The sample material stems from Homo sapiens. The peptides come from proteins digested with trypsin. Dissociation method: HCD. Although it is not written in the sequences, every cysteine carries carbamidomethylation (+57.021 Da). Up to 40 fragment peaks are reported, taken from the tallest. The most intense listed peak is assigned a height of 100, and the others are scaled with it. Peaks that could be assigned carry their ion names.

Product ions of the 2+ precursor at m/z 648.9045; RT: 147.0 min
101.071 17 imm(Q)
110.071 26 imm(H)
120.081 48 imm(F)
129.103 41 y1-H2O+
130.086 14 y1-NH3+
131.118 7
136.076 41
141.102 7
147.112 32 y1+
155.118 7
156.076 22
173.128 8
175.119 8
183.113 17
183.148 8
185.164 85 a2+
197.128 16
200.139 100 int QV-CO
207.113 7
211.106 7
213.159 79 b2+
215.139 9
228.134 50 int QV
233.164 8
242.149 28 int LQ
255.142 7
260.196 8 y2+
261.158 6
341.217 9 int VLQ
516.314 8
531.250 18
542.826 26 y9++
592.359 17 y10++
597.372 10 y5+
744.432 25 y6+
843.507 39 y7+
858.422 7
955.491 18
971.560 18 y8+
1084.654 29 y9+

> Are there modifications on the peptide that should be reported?
None.

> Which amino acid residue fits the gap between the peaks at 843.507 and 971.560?
Taking the difference yields 128.053, in agreement with glutamine (Q), residue mass 128.059.

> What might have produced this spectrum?
IVLQVFHSLLK
How sure: secure, 99%